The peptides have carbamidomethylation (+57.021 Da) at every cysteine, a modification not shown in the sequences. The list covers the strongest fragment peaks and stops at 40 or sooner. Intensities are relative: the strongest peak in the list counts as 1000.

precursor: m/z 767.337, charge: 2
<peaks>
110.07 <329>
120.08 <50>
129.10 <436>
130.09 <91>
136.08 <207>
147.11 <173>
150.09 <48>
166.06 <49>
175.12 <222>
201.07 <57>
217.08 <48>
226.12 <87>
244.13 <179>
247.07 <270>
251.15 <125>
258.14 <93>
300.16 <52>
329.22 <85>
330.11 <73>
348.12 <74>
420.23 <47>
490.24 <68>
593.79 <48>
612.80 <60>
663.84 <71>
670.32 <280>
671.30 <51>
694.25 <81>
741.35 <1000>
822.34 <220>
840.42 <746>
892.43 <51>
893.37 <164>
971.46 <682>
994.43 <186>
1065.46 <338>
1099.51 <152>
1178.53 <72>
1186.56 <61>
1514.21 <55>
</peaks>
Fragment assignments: 136.08 -> Y immonium, 175.12 -> y1+, 217.08 -> internal-DT, 247.07 -> b2+, 258.14 -> internal-VAS, 330.11 -> b3-H2O+, 348.12 -> b3+, 670.32 -> y6+, 694.25 -> b6+, 741.35 -> y7+, 840.42 -> y8+, 971.46 -> y9+, 1099.51 -> y10+, 1186.56 -> y11+
Rank 1: MDTSQMVASYSSAR
How sure: confident, 99%
Modified residues: none; Monoisotopic mass: 1532.6599 Da; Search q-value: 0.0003

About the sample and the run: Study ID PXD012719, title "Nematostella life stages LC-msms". Derived from Nematostella vectensis. Enzyme: trypsin. Instrument | Q Exactive. Note that fragments of known charge are reported as if singly charged.